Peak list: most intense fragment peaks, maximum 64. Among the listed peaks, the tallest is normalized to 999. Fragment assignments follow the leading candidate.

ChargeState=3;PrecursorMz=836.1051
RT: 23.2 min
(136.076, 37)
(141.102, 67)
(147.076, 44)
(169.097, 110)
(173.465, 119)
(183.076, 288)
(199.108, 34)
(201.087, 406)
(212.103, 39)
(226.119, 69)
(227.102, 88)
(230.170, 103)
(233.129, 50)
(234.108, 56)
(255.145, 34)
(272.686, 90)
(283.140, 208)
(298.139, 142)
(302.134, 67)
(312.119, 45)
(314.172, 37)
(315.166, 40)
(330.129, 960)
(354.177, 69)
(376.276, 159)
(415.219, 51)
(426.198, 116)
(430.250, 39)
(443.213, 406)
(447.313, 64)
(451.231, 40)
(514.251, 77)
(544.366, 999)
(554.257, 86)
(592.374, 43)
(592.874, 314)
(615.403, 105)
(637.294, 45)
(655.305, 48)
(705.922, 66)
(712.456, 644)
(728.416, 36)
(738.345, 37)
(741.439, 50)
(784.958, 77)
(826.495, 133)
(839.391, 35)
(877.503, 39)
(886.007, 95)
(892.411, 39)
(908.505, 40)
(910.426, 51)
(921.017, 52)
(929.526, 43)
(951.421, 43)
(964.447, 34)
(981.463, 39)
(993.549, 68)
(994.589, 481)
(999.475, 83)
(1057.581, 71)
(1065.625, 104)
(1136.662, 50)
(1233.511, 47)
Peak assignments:
376.276 → y1
447.313 → y2
544.366 → y3
272.686 → y3^2
615.403 → y4
712.456 → y5
826.495 → y6
994.589 → y8
1065.625 → y9
1136.662 → y10
201.087 → b2
330.129 → b3
443.213 → b4
514.251 → b5
183.076 → b2-H2O
312.119 → b3-H2O
302.134 → a3
415.219 → a4
141.102 → int AP-CO
169.097 → int AP
199.108 → int PE-CO
212.103 → int NP
227.102 → int PE
283.140 → int PAN
298.139 → int APE
314.172 → int AEL
354.177 → int APAN
426.198 → int PEAQ
451.231 → int PANPA
554.257 → int PEAQQ
655.305 → int PEAQQT
230.170 → whole tag
What it could be:
1. (+42.01)-SAELAPEAQQTTTAAPANPAPAK(+229.16) | near certain
Modified residues: acetylation on the N-terminus and a TMT 6/10/11-plex tag on K23 | Elemental formula: C105[13C]4H177N28[15N]O38 | Theoretical neutral mass: 2505.2914 Da | Mass error: +0.8 ppm | Explained intensity: 77% | Cleavages seen: 13 of 22 | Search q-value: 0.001 | Neutral mass: 2505.293 Da | Residues the ladder does not order: S1-A2, P6-T13, P16-A17

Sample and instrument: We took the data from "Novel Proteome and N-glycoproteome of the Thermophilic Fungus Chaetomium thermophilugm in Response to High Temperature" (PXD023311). Sample species: Thermochaetoides thermophila. The sample: strain: CGMCC 3.17990; material: mycelium; medium: CCM medium; time: 3 days growth; temperature: 30, 50 and 55 °C mixed in one TMT set; fraction: 2. The digestion used trypsin. Instrument = Q Exactive Plus; fragmentation = HCD.